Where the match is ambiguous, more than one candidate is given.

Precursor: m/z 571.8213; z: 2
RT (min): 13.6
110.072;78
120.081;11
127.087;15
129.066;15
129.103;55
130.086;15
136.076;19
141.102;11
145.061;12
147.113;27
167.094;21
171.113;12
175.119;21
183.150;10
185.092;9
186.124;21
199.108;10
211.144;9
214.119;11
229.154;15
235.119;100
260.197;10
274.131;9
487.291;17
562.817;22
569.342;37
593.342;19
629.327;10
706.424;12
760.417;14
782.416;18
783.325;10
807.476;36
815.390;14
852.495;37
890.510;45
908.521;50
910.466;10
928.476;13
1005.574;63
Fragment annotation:
110.072 immonium H
120.081 immonium F
171.113 internal PT-CO
175.119 y1
199.108 internal PT
235.119 b2
562.817 parent-H2O^2
593.342 y5
706.424 y6
807.476 y7
890.510 y8-H2O
908.521 y8
1005.574 y9
ID: HPTTIITGFR [99%]
Monoisotopic mass: 1141.6244 Da | Bond coverage: 6 of 9 | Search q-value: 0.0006 | Protein: T-complex protein 1 subunit alpha (TCP1, P12612) | Residues: 121-130 | Measured neutral mass: 1141.628 Da | Termini: one end was not made by the enzyme

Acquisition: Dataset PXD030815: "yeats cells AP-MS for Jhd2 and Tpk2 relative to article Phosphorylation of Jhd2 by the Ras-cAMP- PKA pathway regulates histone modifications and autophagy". Sample source (organism): Saccharomyces cerevisiae. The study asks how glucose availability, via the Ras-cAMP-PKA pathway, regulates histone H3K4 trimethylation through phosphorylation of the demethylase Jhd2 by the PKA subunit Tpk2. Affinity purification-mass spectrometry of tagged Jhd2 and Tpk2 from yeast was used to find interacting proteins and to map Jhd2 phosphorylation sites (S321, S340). Experimental condition: material: affinity-purified protein complexes from cell lysate; medium: YPD rich medium; time: grown to OD600 1.0; extract: anti-FLAG or IgG bead affinity purification, on-bead trypsin digest. Digestion protease: trypsin. Fragmentation: HCD; instrument: Q Exactive HF.